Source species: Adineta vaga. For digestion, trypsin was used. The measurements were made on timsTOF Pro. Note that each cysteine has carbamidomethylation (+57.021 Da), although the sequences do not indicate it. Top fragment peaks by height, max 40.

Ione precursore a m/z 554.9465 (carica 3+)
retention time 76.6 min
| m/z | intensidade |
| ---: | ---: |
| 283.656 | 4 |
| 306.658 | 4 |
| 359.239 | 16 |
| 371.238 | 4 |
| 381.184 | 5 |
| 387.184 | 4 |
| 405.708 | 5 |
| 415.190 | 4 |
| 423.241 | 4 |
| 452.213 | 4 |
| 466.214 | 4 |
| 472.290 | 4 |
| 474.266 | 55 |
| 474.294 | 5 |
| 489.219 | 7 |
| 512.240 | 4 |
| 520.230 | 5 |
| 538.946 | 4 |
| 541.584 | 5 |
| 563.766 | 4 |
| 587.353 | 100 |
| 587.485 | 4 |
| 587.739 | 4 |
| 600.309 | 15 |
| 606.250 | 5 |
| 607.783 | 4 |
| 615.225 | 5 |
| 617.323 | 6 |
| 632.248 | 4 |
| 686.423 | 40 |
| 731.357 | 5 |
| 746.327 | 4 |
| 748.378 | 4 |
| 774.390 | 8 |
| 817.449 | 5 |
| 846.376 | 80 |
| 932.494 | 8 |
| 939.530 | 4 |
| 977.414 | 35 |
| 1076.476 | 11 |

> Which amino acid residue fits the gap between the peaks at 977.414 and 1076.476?
The difference is 99.062, which corresponds to valine (V), residue mass 99.068.

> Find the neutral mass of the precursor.
Result 1661.818 Da; calc: (m/z − 1.00728) × 3.

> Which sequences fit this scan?
TLRNDMDMVLDALR
Probability: 0.99

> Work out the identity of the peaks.
359.24,y3
371.24,b3
474.27,y4
489.22,b8++
587.35,y5
600.31,b5
686.42,y6
731.36,b6
817.45,y7
846.38,b7
932.49,y8
977.41,b8
1076.48,b9

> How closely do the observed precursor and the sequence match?
Computed m/z 554.9482, giving -3.1 ppm error.